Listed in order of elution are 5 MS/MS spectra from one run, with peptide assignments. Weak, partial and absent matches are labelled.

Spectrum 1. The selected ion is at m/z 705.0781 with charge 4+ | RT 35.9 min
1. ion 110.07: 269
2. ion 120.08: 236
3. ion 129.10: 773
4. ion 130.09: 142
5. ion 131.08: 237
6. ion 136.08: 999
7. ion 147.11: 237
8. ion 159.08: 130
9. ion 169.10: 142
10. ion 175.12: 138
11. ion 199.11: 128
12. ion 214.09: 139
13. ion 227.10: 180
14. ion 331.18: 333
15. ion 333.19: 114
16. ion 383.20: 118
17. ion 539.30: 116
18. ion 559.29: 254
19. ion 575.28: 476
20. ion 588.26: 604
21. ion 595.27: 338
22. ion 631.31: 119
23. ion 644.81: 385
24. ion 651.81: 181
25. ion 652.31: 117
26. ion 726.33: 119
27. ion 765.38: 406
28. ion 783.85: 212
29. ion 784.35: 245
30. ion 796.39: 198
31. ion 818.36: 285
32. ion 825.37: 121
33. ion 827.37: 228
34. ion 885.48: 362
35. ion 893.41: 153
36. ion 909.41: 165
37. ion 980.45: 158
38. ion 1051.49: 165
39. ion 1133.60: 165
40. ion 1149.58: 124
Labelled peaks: y1 +K 147.11; y2 +W 333.19; y4 +P(ox)E 575.28; y7 +GNY 909.41; y8 +A 980.45; y9 +A 1051.49; b12²⁺ 588.26; b13²⁺ +L 644.81; b15²⁺ +YD 783.85; b16²⁺ +S 827.37; y1-NH3 130.09; b16-H2O²⁺ 818.36; a2 129.10; Imm-H 110.07; Imm-Y 136.08; b15²⁺ iso1 784.35
Best match: VGGANHSHATQDLYDSIAAGNYP(ox)EWK
Confidence in the match: doubtful
Could also be: VGGANHSHATQDLYDSIAAGNYPEW(ox)K, doubtful
The site of the modification is ambiguous.

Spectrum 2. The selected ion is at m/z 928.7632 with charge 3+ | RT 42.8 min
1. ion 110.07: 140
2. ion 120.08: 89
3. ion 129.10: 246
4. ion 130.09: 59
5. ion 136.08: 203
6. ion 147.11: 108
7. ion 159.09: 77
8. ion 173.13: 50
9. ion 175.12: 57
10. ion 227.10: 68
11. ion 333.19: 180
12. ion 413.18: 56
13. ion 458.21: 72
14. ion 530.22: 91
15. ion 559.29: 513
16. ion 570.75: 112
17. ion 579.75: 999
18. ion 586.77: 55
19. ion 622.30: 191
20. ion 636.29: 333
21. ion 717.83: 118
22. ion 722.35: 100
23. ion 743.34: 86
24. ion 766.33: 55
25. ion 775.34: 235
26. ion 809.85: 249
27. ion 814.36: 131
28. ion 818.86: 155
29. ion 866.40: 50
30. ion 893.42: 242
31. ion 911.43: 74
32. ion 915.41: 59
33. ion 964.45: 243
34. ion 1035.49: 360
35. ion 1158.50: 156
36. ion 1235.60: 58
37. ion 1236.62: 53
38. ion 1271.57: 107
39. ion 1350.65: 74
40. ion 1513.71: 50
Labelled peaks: y1 +K 147.11; y2 +W 333.19; y4 +PE 559.29; y5 +Y 722.35; y7 +GN 893.42; y8 +A 964.45; y9 +A 1035.49; y11 +SI 1235.60; y12 +D 1350.65; y13 +Y 1513.71; b8 743.34; b9 +A 814.36; b10 +T 915.41; b10²⁺ 458.21; b12 +QD 1158.50; b12²⁺ 579.75; b13 +L 1271.57; b13²⁺ 636.29; b14²⁺ +Y 717.83; b15²⁺ +D 775.34; b16²⁺ +S 818.86; y1-NH3 130.09; b12-H2O²⁺ 570.75; b15-H2O²⁺ 766.33; b16-H2O²⁺ 809.85; b17-H2O²⁺ 866.40; a2 129.10; internal PE 227.10; internal PEW 413.18; Imm-H 110.07; Imm-Y 136.08; Imm-W 159.09
Best match: VGGAN(-nh3)HSHATQDLYDSIAAGNYPEWK
Confidence in the match: leaning

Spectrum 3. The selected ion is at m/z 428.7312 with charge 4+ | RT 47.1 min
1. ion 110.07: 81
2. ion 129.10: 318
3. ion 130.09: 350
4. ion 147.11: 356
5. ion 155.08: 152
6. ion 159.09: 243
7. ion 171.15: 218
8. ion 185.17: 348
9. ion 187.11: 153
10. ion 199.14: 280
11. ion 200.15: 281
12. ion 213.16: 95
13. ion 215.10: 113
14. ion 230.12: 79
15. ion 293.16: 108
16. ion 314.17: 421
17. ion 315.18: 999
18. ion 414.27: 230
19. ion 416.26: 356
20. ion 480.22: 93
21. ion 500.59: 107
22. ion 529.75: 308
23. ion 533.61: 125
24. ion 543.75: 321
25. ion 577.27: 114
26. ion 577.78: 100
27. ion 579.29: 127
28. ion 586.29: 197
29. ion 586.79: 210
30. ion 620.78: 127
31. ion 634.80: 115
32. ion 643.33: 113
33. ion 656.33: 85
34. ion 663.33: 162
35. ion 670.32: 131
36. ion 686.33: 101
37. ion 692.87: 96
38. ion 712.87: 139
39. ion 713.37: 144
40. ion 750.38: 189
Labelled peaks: y1 +K 147.11; y4 +PGI 414.27; y10²⁺ 586.79; y11²⁺ +L 643.33; y12²⁺ +V 692.87; y13²⁺ +D 750.38; y13³⁺ 500.59; y14³⁺ +V 533.61; b2 +IV 213.16; b9²⁺ 543.75; y1-H2O 129.10; y1-NH3 130.09; y10-H2O²⁺ 577.78; a2 185.17; internal VDV 314.17; Imm-H 110.07
Best match: IVDVLHEQNIVPGIK with a calcium ion in place of two protons (+37.947 Da) (unlocalised)
Confidence in the match: fairly confident

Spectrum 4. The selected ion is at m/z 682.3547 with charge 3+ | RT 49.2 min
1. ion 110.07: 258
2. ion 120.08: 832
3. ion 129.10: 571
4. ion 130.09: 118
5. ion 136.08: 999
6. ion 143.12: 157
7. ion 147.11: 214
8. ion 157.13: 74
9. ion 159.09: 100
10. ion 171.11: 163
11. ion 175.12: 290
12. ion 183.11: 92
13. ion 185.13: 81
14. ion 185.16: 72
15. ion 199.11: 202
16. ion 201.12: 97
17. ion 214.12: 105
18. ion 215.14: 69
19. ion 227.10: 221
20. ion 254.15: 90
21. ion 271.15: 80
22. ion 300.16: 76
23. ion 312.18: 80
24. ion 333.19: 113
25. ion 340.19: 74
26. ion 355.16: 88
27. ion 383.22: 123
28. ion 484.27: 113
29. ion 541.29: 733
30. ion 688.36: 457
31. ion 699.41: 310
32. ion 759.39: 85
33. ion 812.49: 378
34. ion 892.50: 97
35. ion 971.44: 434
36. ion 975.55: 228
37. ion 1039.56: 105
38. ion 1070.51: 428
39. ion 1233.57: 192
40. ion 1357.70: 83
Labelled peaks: y1 +R 175.12; y2 +H 312.18; y3 +A 383.22; y4 +T 484.27; y5 +G 541.29; y5²⁺ 271.15; y6 +F 688.36; y7 +A 759.39; y9 +N(-nh3)D 971.44; y10 +V 1070.51; y11 +Y 1233.57; b7 699.41; b8 +L 812.49; b9 +Y 975.55; b13 1357.70; internal LA-CO 157.13; internal SL-H2O 183.11; internal LA 185.13; internal SL 201.12; internal LAD 300.16; Imm-H 110.07; Imm-F 120.08; Imm-Y 136.08
Best match: KLASLADLYVN(-nh3)DAFGTAHR
Confidence in the match: leaning

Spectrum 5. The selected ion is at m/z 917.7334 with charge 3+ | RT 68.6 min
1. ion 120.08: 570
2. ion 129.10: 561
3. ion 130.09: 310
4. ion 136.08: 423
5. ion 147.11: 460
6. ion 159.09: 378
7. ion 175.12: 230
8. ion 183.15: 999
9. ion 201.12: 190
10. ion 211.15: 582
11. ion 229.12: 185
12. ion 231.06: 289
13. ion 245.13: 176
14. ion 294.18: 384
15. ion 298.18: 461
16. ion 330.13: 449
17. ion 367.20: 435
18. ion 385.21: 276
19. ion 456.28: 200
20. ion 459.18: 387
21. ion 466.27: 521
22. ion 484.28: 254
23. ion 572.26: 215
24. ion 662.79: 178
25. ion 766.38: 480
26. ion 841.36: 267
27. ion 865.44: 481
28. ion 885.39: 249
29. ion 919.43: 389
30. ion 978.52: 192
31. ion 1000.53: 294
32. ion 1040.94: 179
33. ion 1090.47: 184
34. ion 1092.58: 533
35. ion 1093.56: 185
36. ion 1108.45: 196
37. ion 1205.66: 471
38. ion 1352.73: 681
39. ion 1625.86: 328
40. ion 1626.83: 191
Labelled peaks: y1 +K 147.11; y2 +F 294.18; y17²⁺ 1040.94; y18²⁺ +V 1090.47; b2 +DD 231.06; b3 +V 330.13; b4 +E 459.18; b5 +L 572.26; b10 1108.45; y1-H2O 129.10; y1-NH3 130.09; Imm-F 120.08; Imm-Y 136.08
Best match: DDVELVAVNDPFISTDYMTYMFK and a calcium ion in place of two protons (+37.947 Da), position not fixed by the fragments
Confidence in the match: tentative

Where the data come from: Enzyme: trypsin. Fragmentation used: HCD.